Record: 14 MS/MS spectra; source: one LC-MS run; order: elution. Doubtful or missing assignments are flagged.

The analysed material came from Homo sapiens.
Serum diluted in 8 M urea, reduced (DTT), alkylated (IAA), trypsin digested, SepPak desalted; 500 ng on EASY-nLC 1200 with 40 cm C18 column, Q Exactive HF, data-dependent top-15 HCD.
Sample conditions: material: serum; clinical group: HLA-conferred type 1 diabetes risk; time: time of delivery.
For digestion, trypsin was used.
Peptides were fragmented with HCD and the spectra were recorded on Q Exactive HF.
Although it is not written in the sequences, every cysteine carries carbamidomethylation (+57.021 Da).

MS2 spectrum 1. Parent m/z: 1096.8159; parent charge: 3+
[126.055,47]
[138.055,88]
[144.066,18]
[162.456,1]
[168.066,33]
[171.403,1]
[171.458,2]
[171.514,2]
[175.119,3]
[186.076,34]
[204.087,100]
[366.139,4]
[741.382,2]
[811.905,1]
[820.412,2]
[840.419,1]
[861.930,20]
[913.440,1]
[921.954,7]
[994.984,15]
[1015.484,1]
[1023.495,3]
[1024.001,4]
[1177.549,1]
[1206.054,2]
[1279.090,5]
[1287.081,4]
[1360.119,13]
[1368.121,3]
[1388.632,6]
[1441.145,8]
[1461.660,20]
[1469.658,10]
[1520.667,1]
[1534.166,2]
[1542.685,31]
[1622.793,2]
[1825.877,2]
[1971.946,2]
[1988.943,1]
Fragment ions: -
Possible peptides: unidentified

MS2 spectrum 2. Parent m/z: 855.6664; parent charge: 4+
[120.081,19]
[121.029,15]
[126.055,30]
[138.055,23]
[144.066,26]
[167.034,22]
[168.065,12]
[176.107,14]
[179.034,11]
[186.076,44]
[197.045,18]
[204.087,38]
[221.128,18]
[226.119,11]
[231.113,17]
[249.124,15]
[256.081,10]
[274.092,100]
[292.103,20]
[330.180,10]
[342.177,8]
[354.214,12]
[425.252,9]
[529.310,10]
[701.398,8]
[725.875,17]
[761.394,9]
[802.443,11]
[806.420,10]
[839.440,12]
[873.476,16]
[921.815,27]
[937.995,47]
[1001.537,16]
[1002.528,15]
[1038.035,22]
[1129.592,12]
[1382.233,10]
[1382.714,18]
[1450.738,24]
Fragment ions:
* 529.310 = y5
* 701.398 = y7
* 802.443 = y8
* 873.476 = y9
* 1001.537 = y10
* 1129.592 = y11
* 1450.738 = y14
* 725.875 = y14++
* 761.394 = y15++
* 937.995 = y18++
* 1038.035 = y20++
* 249.124 = b2
* 231.113 = b2-H2O
* 330.180 = b3-H2O
* 221.128 = a2
* 138.055 = ox HexNAc fragment
* 144.066 = ox HexNAc fragment
* 168.065 = ox HexNAc-2H2O
* 186.076 = ox HexNAc-H2O
* 204.087 = ox HexNAc
* 274.092 = ox NeuAc-H2O
* 292.103 = ox NeuAc
* 921.815 = Y0+++
* 226.119 = PQ internal
* 342.177 = NNL internal
* 354.214 = PQK internal
* 425.252 = PQKA internal
* 120.081 = Imm-F
Possible peptides:
- FTVNNLAEPQKAPSHQQATTAGSPLR with O-linked sugar of composition HexNAc1Hex1NeuAc1 (+656.228 Da) (unlocalised) (confidence 90%)

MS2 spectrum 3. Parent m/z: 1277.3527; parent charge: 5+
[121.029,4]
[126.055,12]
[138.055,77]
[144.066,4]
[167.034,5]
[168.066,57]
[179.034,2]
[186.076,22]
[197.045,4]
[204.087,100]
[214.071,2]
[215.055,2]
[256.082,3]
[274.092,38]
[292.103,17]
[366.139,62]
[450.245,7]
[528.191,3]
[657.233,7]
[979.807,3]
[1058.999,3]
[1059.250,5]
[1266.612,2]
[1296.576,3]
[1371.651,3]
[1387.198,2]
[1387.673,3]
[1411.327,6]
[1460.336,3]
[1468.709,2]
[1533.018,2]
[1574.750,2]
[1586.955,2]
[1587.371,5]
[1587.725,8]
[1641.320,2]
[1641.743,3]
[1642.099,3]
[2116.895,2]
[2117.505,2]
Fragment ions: -
Possible peptides: no confident match

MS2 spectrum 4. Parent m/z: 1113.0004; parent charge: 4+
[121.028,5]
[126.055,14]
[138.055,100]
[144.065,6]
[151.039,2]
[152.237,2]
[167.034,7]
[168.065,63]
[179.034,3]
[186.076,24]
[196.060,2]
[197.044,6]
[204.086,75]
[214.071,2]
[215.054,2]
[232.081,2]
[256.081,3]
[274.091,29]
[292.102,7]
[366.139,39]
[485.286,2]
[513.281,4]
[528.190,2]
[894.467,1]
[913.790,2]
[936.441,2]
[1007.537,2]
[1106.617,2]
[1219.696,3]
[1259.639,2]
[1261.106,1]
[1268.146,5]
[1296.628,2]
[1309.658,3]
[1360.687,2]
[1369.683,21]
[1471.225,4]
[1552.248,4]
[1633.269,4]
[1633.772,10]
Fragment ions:
* 936.441 = y8
* 513.281 = b4
* 894.467 = b7
* 1007.537 = b8
* 1106.617 = b9
* 1219.696 = b10
* 485.286 = a4
* 138.055 = ox HexNAc fragment
* 144.065 = ox HexNAc fragment
* 168.065 = ox HexNAc-2H2O
* 186.076 = ox HexNAc-H2O
* 204.086 = ox HexNAc
* 274.091 = ox NeuAc-H2O
* 292.102 = ox NeuAc
* 366.139 = ox HexHexNAc
* 528.190 = ox Hex2HexNAc
* 1268.146 = Y0++
* 1369.683 = Y1++
* 1471.225 = Y2++
* 1552.248 = Y3++
* 1633.269 = Y4++
* 1633.772 = Y4++ isotope
Possible peptides:
- VYIHPFHLVIHN(+1913.68)ESTCEQLAK (confidence 90%)
Precursor error: +4.8 ppm; Residues whose order the peaks leave open: V1-H4, P5-H7, H11-E13, S14-K21

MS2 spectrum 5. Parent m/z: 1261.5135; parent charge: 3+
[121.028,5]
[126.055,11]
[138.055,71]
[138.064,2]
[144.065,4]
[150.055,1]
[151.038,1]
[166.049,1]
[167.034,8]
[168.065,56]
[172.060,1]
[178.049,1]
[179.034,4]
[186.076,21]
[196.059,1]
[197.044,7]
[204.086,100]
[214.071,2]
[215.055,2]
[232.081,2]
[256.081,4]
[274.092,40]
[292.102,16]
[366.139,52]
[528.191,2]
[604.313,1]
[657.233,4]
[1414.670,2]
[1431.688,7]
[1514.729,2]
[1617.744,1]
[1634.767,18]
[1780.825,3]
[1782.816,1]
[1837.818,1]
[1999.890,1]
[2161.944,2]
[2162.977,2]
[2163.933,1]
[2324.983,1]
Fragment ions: -
Possible peptides: unknown

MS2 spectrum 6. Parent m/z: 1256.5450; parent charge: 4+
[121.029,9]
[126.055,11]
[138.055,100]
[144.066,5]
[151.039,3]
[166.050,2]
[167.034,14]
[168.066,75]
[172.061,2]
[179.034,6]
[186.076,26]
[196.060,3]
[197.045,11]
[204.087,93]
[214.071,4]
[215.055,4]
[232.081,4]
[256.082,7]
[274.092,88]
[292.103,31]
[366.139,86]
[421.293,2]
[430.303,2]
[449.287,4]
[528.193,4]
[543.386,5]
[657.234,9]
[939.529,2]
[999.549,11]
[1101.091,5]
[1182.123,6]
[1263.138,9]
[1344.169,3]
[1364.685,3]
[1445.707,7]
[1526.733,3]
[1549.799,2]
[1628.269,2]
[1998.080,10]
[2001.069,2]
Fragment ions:
* 430.303 = y4
* 543.386 = y5
* 449.287 = b4
* 421.293 = a4
* 138.055 = ox HexNAc fragment
* 144.066 = ox HexNAc fragment
* 168.066 = ox HexNAc-2H2O
* 186.076 = ox HexNAc-H2O
* 204.087 = ox HexNAc
* 274.092 = ox NeuAc-H2O
* 292.103 = ox NeuAc
* 366.139 = ox HexHexNAc
* 528.193 = ox Hex2HexNAc
* 657.234 = ox HexHexNAcNeuAc
* 999.549 = Y1++
* 1101.091 = Y2++
* 1182.123 = Y3++
* 1263.138 = Y4++
* 1344.169 = Y5++
* 1998.080 = Y1
Possible peptides:
- VVLHPN(+3226.13)YSQVDIGLIK as its M+2 isotope (confidence 90%)
Residues whose order the peaks leave open: V1-H4, P5-D11, G13-K16

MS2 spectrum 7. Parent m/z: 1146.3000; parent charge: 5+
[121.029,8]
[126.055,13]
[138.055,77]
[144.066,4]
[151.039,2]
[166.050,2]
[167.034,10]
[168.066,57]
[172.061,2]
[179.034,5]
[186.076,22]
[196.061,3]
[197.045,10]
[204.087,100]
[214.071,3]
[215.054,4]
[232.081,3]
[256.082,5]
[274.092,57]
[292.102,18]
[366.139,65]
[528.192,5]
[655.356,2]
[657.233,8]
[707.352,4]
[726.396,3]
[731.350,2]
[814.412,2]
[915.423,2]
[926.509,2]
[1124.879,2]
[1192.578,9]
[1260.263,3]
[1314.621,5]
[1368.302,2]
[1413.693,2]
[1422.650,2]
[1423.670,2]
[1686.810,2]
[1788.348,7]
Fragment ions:
* 915.423 = y8
* 1413.693 = y12
* 707.352 = y12++
* 814.412 = y14++
* 655.356 = b6
* 726.396 = b7
* 926.509 = b9
* 138.055 = ox HexNAc fragment
* 144.066 = ox HexNAc fragment
* 168.066 = ox HexNAc-2H2O
* 186.076 = ox HexNAc-H2O
* 204.087 = ox HexNAc
* 366.139 = ox HexHexNAc
* 528.192 = ox Hex2HexNAc
* 1124.879 = Y0+++
* 1192.578 = Y1+++
* 1260.263 = Y2+++
* 1368.302 = Y4+++
* 1686.810 = Y0++
* 1788.348 = Y1++
Possible peptides:
- FSLLGHASISCTVENETIGVWRPSPPTCEK, glycosylated (about 2353 Da of glycan, composition uncertain), taking the precursor as the M+2 isotope peak (confidence 90%)

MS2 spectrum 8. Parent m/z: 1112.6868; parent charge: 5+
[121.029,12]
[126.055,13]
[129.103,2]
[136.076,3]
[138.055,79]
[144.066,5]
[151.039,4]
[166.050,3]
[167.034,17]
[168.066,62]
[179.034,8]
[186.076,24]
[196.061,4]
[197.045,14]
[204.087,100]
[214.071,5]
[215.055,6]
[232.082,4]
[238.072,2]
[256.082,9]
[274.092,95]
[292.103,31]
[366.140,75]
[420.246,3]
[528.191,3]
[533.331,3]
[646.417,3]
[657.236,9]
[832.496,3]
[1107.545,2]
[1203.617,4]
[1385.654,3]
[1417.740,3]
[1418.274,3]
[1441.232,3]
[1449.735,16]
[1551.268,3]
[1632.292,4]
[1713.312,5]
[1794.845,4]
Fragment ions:
* 420.246 = y4
* 533.331 = y5
* 646.417 = y6
* 832.496 = y7
* 129.103 = y1-H2O
* 138.055 = ox HexNAc fragment
* 144.066 = ox HexNAc fragment
* 168.066 = ox HexNAc-2H2O
* 186.076 = ox HexNAc-H2O
* 204.087 = ox HexNAc
* 366.140 = ox HexHexNAc
* 528.191 = ox Hex2HexNAc
* 1449.735 = Y1++
* 1551.268 = Y2++
* 1632.292 = Y3++
* 1713.312 = Y4++
Possible peptides:
- M(+15.99)VSHHNLTTGATLINEQWLLTTAK carrying about 2864 Da of N-glycan of unsettled composition (confidence 90%)

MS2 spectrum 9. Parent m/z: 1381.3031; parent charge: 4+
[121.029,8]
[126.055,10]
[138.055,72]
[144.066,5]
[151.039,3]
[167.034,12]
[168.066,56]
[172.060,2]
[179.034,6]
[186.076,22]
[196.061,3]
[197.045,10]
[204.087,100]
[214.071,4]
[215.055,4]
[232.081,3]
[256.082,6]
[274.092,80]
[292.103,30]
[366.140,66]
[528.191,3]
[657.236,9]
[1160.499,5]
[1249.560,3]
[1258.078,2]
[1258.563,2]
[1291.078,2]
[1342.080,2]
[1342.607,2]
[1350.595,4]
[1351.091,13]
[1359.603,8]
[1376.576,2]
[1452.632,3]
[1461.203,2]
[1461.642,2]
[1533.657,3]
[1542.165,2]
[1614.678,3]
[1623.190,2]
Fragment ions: -
Possible peptides: none found

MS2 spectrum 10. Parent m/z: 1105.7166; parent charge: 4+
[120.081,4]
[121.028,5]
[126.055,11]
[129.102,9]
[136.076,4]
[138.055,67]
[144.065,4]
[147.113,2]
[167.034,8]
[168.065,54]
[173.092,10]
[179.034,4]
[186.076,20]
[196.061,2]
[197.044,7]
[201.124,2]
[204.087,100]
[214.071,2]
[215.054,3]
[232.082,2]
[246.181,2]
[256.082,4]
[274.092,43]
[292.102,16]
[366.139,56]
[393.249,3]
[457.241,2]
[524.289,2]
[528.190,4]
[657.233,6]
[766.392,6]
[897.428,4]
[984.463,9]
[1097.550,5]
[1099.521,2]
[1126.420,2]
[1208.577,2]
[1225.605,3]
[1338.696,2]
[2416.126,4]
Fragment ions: -
Possible peptides: no peptide assigned

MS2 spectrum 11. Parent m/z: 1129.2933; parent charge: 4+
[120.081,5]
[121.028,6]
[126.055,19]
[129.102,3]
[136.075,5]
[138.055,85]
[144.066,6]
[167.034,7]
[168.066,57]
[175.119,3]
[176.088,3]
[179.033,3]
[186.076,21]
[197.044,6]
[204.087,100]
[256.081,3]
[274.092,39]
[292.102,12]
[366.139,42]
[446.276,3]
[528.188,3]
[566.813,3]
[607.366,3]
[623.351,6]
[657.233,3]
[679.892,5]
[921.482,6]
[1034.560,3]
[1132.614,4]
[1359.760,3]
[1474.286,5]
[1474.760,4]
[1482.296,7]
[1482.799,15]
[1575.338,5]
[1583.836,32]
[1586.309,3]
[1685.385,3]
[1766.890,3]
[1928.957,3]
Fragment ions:
* 175.119 = y1
* 446.276 = y4
* 921.482 = y8
* 1034.560 = y9
* 607.366 = b5
* 1132.614 = b10
* 566.813 = b10++
* 623.351 = b11++
* 679.892 = b12++
* 138.055 = ox HexNAc fragment
* 144.066 = ox HexNAc fragment
* 168.066 = ox HexNAc-2H2O
* 186.076 = ox HexNAc-H2O
* 204.087 = ox HexNAc
* 274.092 = ox NeuAc-H2O
* 292.102 = ox NeuAc
* 366.139 = ox HexHexNAc
* 528.188 = ox Hex2HexNAc
* 657.233 = ox HexHexNAcNeuAc
* 1482.296 = Y0++
* 1583.836 = Y1++
* 1685.385 = Y2++
* 1482.799 = Y0++ isotope
Possible peptides:
- LSLHRPALEDLLLGSEAN(+1548.54)LTCTLTGLR as its M+2 isotope (confidence 90%)
Residues whose order the peaks leave open: L1-R5, P6-D10, L13-N18, T20-L23, T24-L26

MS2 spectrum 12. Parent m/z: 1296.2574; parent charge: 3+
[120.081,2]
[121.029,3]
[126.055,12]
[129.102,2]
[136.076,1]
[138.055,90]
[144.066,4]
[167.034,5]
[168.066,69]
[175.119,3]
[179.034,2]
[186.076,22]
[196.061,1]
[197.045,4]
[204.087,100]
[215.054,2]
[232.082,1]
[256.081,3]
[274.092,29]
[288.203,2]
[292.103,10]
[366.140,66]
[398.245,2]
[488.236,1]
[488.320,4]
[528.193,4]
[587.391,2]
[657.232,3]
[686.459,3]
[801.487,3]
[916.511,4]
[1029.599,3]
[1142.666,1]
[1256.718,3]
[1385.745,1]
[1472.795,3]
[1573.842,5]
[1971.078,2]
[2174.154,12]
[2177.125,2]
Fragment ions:
* 175.119 = y1
* 288.203 = y2
* 488.320 = y4
* 587.391 = y5
* 686.459 = y6
* 801.487 = y7
* 916.511 = y8
* 1029.599 = y9
* 1142.666 = y10
* 1256.718 = y11
* 1385.745 = y12
* 1472.795 = y13
* 1573.842 = y14
* 398.245 = b4
* 138.055 = ox HexNAc fragment
* 144.066 = ox HexNAc fragment
* 168.066 = ox HexNAc-2H2O
* 186.076 = ox HexNAc-H2O
* 204.087 = ox HexNAc
* 274.092 = ox NeuAc-H2O
* 292.103 = ox NeuAc
* 366.140 = ox HexHexNAc
* 528.193 = ox Hex2HexNAc
* 657.232 = ox HexHexNAcNeuAc
* 1971.078 = Y0
* 2174.154 = Y1
Possible peptides:
- AVN(+1913.68)ITSENLIDDVVSLIR as its M+2 isotope (confidence 90%)
Residues whose order the peaks leave open: A1-I4, S15-L16

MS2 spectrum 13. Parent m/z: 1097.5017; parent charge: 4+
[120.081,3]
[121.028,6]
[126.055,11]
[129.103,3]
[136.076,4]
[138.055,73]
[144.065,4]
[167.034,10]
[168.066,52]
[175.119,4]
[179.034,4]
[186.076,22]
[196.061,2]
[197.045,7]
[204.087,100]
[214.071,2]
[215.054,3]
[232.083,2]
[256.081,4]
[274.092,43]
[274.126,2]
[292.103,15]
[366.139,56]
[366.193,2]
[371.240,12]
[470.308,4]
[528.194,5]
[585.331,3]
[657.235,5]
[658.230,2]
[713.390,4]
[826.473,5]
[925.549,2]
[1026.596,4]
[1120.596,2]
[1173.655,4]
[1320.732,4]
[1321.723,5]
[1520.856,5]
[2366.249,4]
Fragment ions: -
Possible peptides: none found

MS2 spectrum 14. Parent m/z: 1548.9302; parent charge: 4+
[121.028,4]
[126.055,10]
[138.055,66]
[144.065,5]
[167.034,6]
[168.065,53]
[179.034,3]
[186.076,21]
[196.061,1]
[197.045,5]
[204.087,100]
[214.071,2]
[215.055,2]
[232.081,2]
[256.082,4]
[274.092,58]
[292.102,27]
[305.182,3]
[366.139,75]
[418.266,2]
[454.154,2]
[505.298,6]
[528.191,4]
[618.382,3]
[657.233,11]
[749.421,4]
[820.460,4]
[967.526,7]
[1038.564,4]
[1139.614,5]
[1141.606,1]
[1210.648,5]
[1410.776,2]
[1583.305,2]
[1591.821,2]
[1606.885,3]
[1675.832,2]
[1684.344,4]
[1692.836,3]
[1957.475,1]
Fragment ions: -
Possible peptides: no confident match